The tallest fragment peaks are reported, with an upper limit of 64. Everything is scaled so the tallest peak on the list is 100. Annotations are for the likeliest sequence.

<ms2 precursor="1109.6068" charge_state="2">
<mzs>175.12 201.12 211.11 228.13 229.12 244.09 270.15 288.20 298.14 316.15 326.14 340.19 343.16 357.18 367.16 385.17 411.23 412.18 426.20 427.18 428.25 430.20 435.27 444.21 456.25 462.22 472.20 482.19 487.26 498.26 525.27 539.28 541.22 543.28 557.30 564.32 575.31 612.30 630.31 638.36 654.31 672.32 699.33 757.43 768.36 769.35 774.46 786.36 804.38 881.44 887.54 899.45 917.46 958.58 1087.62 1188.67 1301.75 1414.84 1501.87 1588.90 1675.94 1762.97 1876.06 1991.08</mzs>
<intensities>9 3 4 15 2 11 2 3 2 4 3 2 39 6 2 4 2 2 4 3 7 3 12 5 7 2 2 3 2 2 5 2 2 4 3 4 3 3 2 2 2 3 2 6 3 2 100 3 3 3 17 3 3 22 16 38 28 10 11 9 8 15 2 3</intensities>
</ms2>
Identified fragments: 175.12 -> y1 +R | 288.20 -> y2 +I | 435.27 -> y3 +F | 564.32 -> y4 +E | 774.46 -> y6 +PL | 887.54 -> y7 +I | 958.58 -> y8 +A | 1087.62 -> y9 +E | 1188.67 -> y10 +T | 1301.75 -> y11 +L | 1414.84 -> y12 +L | 1501.87 -> y13 +S | 1588.90 -> y14 +S | 1675.94 -> y15 +S | 1762.97 -> y16 +S | 1876.06 -> y17 +I | 1991.08 -> y18 +D | 228.13 -> b2 +VQ | 343.16 -> b3 +D | 456.25 -> b4 +I | 543.28 -> b5 +S | 630.31 -> b6 +S | 804.38 -> b8 +SS | 917.46 -> b9 +L | 757.43 -> y6-NH3 | 211.11 -> b2-NH3 | 326.14 -> b3-NH3 | 525.27 -> b5-H2O | 612.30 -> b6-H2O | 699.33 -> b7-H2O | 786.36 -> b8-H2O | 899.45 -> b9-H2O | 428.25 -> a4 | 201.12 -> int. IS | 229.12 -> int. DI | 244.09 -> int. QD | 298.14 -> int. DIS-H2O | 316.15 -> int. DIS | 340.19 -> int. PLE | 357.18 -> int. QDI | 411.23 -> int. EAIP | 444.21 -> int. QDIS | 487.26 -> int. PLEF
Peptide call: VQDISSSSLLTEAIPLEFIR
Conf.: 0.99
Theoretical neutral mass: 2217.1893 Da
Bonds covered: 17 of 19
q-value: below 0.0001
Residues whose order the peaks leave open: V1-Q2, P15-L16

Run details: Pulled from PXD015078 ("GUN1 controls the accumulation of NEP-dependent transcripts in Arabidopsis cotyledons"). The biological material was derived from Arabidopsis thaliana. Experimental condition: strain: Col-0; genotype: wild type; material: seedlings (cotyledons); treatment: lincomycin; time: 6 days after sowing; extract: soluble protein fraction. Digest: trypsin. For these measurements the instrument was Q Exactive.